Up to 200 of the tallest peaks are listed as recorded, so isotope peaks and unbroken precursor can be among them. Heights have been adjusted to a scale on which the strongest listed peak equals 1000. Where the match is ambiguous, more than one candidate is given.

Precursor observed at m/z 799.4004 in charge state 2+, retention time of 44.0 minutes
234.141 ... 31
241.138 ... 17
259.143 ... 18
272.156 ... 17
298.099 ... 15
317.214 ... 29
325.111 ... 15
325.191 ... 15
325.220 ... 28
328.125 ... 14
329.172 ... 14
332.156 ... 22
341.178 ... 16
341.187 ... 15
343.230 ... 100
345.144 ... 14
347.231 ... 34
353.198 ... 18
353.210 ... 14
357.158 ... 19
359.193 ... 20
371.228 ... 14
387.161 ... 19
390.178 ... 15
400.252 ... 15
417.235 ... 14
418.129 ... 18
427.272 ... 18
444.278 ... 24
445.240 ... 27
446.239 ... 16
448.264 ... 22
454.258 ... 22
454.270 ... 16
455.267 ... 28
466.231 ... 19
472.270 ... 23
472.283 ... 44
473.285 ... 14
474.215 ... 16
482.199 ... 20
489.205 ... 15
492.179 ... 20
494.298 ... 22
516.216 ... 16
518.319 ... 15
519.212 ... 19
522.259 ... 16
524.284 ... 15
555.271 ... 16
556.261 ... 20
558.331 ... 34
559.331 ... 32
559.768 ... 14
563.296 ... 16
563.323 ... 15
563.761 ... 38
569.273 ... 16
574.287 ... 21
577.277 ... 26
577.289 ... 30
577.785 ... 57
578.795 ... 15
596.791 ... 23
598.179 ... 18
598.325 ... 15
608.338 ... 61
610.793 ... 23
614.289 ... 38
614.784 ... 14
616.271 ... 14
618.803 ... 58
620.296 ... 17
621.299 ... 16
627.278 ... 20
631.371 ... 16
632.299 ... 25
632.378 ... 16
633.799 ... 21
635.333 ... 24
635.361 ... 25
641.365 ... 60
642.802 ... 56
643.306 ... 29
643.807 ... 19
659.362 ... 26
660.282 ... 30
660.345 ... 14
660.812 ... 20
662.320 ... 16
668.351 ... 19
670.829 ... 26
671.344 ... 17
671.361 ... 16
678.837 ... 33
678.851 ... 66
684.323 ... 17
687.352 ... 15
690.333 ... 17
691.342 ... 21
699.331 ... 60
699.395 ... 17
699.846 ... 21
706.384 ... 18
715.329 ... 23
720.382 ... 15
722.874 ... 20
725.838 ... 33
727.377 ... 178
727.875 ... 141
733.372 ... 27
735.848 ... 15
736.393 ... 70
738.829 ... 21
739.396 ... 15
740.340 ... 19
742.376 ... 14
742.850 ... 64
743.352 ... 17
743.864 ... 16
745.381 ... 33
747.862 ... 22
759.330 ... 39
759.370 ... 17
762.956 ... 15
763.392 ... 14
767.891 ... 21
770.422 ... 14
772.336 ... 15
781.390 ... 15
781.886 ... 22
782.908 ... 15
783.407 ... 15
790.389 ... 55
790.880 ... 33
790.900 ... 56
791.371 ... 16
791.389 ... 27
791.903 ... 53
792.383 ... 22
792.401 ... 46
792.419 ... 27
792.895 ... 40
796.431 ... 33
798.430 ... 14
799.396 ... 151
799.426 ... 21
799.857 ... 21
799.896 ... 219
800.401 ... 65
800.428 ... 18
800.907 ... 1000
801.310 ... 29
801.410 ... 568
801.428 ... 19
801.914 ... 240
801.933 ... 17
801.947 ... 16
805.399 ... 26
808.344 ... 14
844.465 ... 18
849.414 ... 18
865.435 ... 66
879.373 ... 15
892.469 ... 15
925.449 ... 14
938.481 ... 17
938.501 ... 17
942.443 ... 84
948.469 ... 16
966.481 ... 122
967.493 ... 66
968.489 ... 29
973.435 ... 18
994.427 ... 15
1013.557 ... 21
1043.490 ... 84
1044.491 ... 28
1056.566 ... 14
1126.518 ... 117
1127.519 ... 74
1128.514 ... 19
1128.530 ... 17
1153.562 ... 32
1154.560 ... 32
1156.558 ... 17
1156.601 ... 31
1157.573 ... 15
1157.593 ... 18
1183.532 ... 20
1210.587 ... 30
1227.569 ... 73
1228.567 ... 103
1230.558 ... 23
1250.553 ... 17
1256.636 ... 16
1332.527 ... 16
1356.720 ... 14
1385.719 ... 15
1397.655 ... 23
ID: LSGLTC(+57.02)TEQNFISK [99%]
Error: +2.8 ppm; Share of listed intensity explained: 28%; Backbone bonds with an ion: 12 of 13; Taxon: Homo sapiens; Cleavage: one end was not made by the enzyme; Stretches of unproven order: S13-K14
What each peak is: [(234.14, "y2+"), (343.23, "a4+"), (347.23, "y3+"), (353.21, "b4-H2O+"), (359.19, "int SGLT"), (371.23, "b4+"), (390.18, "int QNF"), (444.28, "a5+"), (454.26, "b5-H2O+"), (472.28, "b5+"), (473.29, "b5+ 13C"), (494.30, "y4+"), (563.76, "y9++"), (608.34, "y5+"), (614.29, "y10++"), (632.30, "b6+"), (662.32, "y11-NH3++"), (670.83, "y11++"), (690.33, "y12-H2O++"), (699.33, "y12++"), (715.33, "b7-H2O+"), (736.39, "y6+"), (742.85, "y13++"), (743.35, "y13++ 13C"), (790.39, "parent-H2O++"), (790.88, "parent-NH3++"), (791.39, "parent-NH3++ 13C"), (799.40, "parent++"), (799.90, "parent++ 13C"), (800.40, "parent++ 13C2"), (865.44, "y7+"), (948.47, "y8-H2O+"), (966.48, "y8+"), (967.49, "y8+ 13C"), (968.49, "y8+ 13C2"), (973.44, "b9-NH3+"), (1126.52, "y9+"), (1127.52, "y9+ 13C"), (1128.51, "y9+ 13C2"), (1128.53, "y9+ 13C2"), (1227.57, "y10+"), (1228.57, "y10+ 13C"), (1397.66, "y12+")]

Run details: The biological material was derived from Homo sapiens. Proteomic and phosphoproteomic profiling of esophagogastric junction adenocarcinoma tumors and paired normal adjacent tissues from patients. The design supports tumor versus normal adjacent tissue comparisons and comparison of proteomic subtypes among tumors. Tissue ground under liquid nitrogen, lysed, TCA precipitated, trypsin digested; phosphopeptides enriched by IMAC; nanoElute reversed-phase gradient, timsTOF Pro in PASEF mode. Recorded for this sample: material: esophagogastric junction tissue. The enzyme used for digestion was trypsin.